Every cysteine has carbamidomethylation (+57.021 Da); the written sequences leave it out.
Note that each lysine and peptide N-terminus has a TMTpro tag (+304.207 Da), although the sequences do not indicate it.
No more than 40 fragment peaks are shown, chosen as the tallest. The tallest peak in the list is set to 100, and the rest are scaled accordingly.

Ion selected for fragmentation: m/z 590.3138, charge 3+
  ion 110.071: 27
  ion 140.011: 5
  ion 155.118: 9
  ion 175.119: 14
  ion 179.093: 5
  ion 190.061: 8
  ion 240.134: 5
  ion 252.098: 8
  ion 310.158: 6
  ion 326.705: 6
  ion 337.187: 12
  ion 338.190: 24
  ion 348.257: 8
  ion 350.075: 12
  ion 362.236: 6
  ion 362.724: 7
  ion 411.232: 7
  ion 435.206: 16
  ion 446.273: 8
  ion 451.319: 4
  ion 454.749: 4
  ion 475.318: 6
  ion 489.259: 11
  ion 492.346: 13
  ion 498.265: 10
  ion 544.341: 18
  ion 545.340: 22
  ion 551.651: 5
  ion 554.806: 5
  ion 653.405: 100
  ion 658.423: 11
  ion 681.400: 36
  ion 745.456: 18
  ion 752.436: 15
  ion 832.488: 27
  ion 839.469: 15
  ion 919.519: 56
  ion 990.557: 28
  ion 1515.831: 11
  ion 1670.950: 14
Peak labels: [(175.119, "y1 +R"), (446.273, "y4 +SLA"), (545.340, "y5 +V"), (658.423, "y6 +I"), (745.456, "y7 +S"), (832.488, "y8 +S"), (919.519, "y9 +S"), (990.557, "y10 +A"), (362.236, "b1 +G"), (475.318, "b2 +I"), (544.341, "b3-H3PO4"), (681.400, "b4-H3PO4"), (752.436, "b5-H3PO4"), (839.469, "b6-H3PO4"), (110.071, "imm(H)")]
What it could be:
1. GIS[Phospho]HASSSIVSLAR, 0.99
Mods: phosphorylation on S3; Molecular formula: C66[13C]7H127N20[15N]2O26P; Monoisotopic mass: 1767.9205 Da; Error: -0.5 ppm; Intensity explained: 49%; Backbone bonds with an ion: 10 of 13; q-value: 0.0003; Protein match: ubiquitinyl hydrolase 1 (Otud7b, A0A0G2K5N0); Protein positions: 121-134; Organism: Rattus norvegicus; Order taken from the database: S3-H4, S11-A13

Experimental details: Sample organism: Rattus norvegicus. Sample conditions: material: hippocampus; time: aged (70 weeks old at start); extract: phosphopeptide enrichment; tmt mix: ethanol gavage and water gavage rats; fraction: 5. The peptides result from digestion with trypsin. Which instrument? Q Exactive HF.